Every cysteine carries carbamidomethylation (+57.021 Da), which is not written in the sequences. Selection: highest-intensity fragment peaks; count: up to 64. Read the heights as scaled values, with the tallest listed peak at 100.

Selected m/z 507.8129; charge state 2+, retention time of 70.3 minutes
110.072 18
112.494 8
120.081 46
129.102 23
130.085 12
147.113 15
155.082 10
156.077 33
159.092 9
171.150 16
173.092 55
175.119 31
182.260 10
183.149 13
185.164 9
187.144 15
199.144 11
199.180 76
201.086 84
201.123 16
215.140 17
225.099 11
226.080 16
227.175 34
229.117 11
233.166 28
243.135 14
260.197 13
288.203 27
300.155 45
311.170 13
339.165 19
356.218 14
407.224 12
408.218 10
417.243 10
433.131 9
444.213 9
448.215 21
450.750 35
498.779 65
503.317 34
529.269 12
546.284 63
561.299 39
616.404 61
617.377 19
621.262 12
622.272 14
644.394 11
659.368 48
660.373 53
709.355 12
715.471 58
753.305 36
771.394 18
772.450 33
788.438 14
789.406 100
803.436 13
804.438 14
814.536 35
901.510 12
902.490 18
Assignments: 147.113 is y(1) +K, 260.197 is y(2) +I, 503.317 is y(5) +GSV, 616.404 is y(6) +L, 715.471 is y(7) +V, 814.536 is y(8) +V, 201.086 is b(2) +AE, 300.155 is b(3) +V, 129.102 is y(1)-H2O, 130.085 is y(1)-NH3, 173.092 is a(2)
Possible peptides:
  AEVVLGSVIK (prob. 0.99)
PTMs: none
Theoretical neutral mass: 1013.6121 Da
Error: -0.8 ppm
Observed mass: 1013.611 Da
Apparently also in the isolation window: LLEVLSGER/2 at m/z 508.29, with 175.119 is y(1), 227.175 is b(2), 356.218 is b(3), 448.215 is y(4), 561.299 is y(5), 789.406 is y(7), 902.490 is y(8)

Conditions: Material from Cricetulus griseus was analysed. Conditions of this sample: strain: CHO-K1 (monoclonal antibody producing); material: cells; medium: SFM-II; treatment: temperature shift to 31 °C. The proteins were cleaved with trypsin. Measured on Orbitrap Eclipse (HCD).